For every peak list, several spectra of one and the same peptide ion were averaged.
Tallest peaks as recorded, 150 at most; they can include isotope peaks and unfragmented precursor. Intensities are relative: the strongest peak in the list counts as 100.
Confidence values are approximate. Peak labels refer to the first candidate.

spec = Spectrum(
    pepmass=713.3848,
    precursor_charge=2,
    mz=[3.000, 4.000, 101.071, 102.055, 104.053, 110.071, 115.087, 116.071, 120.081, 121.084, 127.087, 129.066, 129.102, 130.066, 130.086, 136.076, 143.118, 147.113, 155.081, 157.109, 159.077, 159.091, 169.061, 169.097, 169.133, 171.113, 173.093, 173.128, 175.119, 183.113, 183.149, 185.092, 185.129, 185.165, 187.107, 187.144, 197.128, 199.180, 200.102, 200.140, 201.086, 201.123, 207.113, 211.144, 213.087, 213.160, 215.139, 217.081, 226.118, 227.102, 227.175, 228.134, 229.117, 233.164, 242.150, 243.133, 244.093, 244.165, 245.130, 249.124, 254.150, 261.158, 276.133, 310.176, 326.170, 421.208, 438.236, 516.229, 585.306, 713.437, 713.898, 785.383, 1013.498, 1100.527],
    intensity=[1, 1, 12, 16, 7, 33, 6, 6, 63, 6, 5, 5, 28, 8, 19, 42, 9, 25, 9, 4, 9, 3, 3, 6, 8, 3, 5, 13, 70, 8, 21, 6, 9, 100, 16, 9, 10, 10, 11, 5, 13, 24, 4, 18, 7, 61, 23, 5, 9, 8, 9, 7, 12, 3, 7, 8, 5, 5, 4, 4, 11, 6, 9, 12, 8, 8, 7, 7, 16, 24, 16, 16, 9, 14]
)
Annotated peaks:
185.17 → a2
120.08 → imm F
213.16 → b2
136.08 → imm Y
129.10 → y1-H2O
147.11 → y1
201.12 → internal LS
130.09 → y1-NH3
585.31 → y4
785.38 → y6
102.06 → imm E
1100.53 → y9
201.09 → internal AE
173.13 → internal LS-CO
101.07 → imm Q
310.18 → y2
229.12 → internal DI
276.13 → internal FQ
1013.50 → y8
185.13 → internal IA
183.11 → internal LS-H2O
421.21 → y3-NH3
438.24 → y3
121.08 → imm F 13C
173.09 → internal AE-CO
Top candidate: LVLSDIAEFQYK, 0.99
Modified residues: none | Elemental formula: C67H104N14O20 | Intensity explained: 53% | Protein match: dTDP-4-dehydrorhamnose 3,5-epimerase (rfbC, P37745) | Location: 122-133 | Taxon: Escherichia coli

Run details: This sample is of Escherichia coli origin. How were the ions fragmented? By HCD.